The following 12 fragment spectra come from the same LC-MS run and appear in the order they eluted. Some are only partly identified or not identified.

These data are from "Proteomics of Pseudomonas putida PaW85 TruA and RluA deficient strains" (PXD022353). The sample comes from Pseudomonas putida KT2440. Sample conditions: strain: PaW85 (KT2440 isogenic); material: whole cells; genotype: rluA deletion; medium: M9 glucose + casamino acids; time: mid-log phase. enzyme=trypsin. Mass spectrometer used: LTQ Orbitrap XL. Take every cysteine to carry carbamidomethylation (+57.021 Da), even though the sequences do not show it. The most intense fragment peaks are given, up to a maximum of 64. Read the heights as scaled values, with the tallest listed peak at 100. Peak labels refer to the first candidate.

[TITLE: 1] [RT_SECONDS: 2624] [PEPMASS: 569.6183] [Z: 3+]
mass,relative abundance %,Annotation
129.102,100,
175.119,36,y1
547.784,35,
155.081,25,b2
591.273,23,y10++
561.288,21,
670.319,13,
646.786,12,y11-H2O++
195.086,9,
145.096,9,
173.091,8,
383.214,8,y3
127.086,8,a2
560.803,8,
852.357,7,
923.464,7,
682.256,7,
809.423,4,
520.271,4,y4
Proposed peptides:
* GPLKEPSADQYHHAR picked at isotope +1	good
Protein match: Uncharacterized protein (PP_3983, Q88FU8)

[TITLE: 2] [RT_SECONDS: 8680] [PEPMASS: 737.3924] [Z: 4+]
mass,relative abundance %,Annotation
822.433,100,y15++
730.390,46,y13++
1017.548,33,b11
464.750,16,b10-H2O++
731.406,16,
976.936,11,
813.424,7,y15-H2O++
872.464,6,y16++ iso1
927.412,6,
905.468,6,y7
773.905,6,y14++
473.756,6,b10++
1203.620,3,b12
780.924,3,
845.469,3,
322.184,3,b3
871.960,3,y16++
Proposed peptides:
* IAHPLAGANTAWVPSPTAATLHALHYHK picked at isotope +1	good
Protein match: Malate synthase G (glcB, Q88QX8)

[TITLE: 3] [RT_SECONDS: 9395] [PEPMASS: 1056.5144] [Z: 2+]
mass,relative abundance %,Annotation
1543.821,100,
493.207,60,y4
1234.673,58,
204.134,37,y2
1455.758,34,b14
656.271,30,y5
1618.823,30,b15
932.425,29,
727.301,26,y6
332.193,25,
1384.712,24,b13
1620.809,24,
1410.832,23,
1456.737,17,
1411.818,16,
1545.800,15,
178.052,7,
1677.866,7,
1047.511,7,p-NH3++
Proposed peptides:
* WVEADRTLAASALAYCEGK picked at isotope +1	tentative

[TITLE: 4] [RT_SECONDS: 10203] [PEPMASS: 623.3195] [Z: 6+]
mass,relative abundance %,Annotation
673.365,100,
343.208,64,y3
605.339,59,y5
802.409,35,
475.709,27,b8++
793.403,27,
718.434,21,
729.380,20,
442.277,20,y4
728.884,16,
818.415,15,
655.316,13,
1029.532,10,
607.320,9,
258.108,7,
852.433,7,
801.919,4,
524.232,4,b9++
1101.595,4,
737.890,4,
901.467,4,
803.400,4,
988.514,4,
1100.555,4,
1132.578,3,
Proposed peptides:
* HIGHDFENPLAWSHNKVEGKLEYNSLLYVPAR picked at isotope +1	tentative

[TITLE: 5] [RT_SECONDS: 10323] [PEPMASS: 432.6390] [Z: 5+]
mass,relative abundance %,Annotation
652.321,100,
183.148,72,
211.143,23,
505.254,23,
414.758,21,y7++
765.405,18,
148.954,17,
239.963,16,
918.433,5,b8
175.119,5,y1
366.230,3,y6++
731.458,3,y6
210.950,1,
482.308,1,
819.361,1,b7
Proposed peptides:
* AAEERFDVIIADPPAFIKR picked at isotope +1	good
Protein match: Ribosomal RNA large subunit methyltransferase I (rlmI, Q88CQ3)

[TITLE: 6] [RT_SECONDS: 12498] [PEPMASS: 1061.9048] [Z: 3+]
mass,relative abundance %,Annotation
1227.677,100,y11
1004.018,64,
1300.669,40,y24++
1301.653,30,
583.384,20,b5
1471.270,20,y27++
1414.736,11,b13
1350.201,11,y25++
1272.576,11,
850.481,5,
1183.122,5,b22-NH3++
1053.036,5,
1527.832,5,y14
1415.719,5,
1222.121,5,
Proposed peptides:
* KILEVSATDIENTQLDGKPLTDLLMAPTR picked at isotope +1	tentative

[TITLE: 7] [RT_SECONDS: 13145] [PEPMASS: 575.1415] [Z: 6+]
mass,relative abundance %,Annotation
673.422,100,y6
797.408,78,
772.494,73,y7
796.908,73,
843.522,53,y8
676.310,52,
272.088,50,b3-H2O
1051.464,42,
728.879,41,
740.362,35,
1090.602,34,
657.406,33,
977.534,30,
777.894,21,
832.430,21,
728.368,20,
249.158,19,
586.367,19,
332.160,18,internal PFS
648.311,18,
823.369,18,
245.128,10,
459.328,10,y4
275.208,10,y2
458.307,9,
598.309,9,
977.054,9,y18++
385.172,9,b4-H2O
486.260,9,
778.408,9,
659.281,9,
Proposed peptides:
* DSSIPFSYLAGKPEPVGYSHDIQLAVVDALKK picked at isotope +1	tentative

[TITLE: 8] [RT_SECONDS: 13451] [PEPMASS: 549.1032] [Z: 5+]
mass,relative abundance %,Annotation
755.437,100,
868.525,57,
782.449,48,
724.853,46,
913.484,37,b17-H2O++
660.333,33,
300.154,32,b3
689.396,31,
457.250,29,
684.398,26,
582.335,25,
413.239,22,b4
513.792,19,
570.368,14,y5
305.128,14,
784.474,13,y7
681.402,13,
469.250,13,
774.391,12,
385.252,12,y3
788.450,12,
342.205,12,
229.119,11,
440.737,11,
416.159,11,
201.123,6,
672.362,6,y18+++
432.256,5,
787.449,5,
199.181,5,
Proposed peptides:
* IADLLEADADRFAVLETLDVGKPIR picked at isotope +1	good
Protein match: Aldehyde dehydrogenase (aldA, Q88K06)

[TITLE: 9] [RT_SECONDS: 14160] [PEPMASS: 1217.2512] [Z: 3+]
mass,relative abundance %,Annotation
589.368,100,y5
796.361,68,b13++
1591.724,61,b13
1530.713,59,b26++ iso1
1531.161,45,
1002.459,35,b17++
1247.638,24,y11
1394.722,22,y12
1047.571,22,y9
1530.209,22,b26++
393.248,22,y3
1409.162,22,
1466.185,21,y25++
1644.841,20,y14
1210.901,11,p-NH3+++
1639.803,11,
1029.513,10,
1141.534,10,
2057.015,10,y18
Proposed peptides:
* LIMDMLDEACRKDPSLDSYFAESELEPVFVK picked at isotope +2	good
Protein match: DNA helicase-related protein (PP_3691, Q88GN0)

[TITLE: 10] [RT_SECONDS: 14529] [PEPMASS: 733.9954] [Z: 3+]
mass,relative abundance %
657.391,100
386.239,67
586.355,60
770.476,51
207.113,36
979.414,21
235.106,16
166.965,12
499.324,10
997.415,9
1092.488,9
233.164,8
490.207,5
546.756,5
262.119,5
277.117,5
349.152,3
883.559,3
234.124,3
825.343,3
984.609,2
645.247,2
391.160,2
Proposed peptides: no confident match

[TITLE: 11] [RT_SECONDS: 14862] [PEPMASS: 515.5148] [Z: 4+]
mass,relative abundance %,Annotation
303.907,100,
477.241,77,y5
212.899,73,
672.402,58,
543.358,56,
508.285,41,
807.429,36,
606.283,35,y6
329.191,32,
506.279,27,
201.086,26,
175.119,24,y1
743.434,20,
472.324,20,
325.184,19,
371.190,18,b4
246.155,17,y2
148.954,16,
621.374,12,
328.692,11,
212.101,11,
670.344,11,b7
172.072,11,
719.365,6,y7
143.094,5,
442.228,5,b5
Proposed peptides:
* AALDALDVAEGLAELEGSSAR picked at isotope +1	good
Protein match: Ribonucleoside-diphosphate reductase subunit beta (nrdB, Q88NN0)

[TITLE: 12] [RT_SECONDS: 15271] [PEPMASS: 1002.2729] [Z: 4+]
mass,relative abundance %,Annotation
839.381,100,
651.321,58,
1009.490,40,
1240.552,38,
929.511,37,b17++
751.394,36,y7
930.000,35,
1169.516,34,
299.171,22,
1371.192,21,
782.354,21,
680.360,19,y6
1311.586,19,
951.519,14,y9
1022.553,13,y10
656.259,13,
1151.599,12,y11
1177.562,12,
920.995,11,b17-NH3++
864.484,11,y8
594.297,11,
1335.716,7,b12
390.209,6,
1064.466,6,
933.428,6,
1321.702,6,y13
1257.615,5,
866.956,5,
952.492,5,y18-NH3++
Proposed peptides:
* KEVLDATISQHIPPQSLPEQWDVAGLEASLASDFAIK picked at isotope +2	fair